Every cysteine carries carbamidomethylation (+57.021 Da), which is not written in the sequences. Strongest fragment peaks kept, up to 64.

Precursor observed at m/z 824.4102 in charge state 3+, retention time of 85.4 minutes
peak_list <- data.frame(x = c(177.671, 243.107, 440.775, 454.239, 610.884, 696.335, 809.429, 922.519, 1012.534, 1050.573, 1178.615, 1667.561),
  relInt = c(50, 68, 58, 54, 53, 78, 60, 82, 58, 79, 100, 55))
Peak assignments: {"b2": 243.107, "y5": 696.335, "y6": 809.429, "y7": 922.519, "y8": 1050.573, "y9": 1178.615}
Proposed peptide: NQFEAQYNNAIQQLLYNFPR 0.90
Modifications: none; Precursor mass error: +2.4 ppm; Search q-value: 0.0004; From protein: Glutathione S-transferase omega-like 2 (ASPBRDRAFT_59296, A0A1L9U5A7); Residues: 679-698; Organism: Aspergillus brasiliensis; Observed mass: 2470.209 Da; Stretches of unproven order: N1-Q2, F3-I11, Y16-R20

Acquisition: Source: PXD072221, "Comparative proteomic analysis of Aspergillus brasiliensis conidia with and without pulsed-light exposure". The sample is from Aspergillus brasiliensis CBS 101740. The sample: strain: CBS 101740; material: conidia; treatment: pulsed light; dose: 1.24 J/cm2. The digest was prepared with trypsin. Acquisition was done on Q Exactive HF.